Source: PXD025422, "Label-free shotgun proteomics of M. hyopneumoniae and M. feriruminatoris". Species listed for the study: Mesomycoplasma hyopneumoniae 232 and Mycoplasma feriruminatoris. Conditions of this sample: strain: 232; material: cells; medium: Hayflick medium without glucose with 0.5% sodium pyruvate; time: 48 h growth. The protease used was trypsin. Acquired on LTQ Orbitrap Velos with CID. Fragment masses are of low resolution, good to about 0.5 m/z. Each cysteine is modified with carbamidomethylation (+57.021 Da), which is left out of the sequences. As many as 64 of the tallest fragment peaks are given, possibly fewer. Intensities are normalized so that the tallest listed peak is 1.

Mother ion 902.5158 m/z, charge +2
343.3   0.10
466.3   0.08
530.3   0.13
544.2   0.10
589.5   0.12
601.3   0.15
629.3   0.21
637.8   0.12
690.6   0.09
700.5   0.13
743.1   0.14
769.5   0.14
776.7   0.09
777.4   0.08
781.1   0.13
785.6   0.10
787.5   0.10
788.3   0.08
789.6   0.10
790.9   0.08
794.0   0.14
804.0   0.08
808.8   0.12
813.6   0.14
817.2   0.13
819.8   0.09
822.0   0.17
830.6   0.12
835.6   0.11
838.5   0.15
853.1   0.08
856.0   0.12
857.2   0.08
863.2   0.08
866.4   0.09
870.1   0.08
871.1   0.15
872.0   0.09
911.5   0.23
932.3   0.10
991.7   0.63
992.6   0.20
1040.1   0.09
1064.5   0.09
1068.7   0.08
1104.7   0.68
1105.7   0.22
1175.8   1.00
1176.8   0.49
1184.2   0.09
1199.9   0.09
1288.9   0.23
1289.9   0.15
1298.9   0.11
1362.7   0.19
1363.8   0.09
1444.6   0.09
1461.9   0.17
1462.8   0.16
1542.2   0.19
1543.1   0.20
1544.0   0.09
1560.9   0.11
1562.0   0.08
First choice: VYGPVIALSDVTFVVPK (confidence 99%)
Monoisotopic mass: 1803.0182 Da
Precursor error: -0.7 ppm
Bond coverage: 12 of 16
Source protein: ABC transporter ATP binding protein (mhp512, Q600E3)
Position in protein: 15-31
Species: Mesomycoplasma hyopneumoniae
Precursor neutral mass: 1803.017 Da
Stretches of unproven order: Y2-G3, P4-V5, S9-D10, P16-K17
Interpreted peaks:
m/z 343.3: y3
m/z 589.5: y5
m/z 629.3: b6
m/z 690.6: y6
m/z 700.5: b7
m/z 743.1: y14(2+)
m/z 785.6: a8
m/z 789.6: y7
m/z 813.6: b8
m/z 853.1: y16(2+)
m/z 991.7: y9
m/z 992.6: y9 13C
m/z 1104.7: y10
m/z 1105.7: y10 13C
m/z 1175.8: y11
m/z 1176.8: y11 13C
m/z 1288.9: y12
m/z 1289.9: y12 13C
m/z 1362.7: b13
m/z 1363.8: b13 13C
m/z 1461.9: b14
m/z 1462.8: b14 13C
m/z 1560.9: b15
m/z 1562.0: b15 13C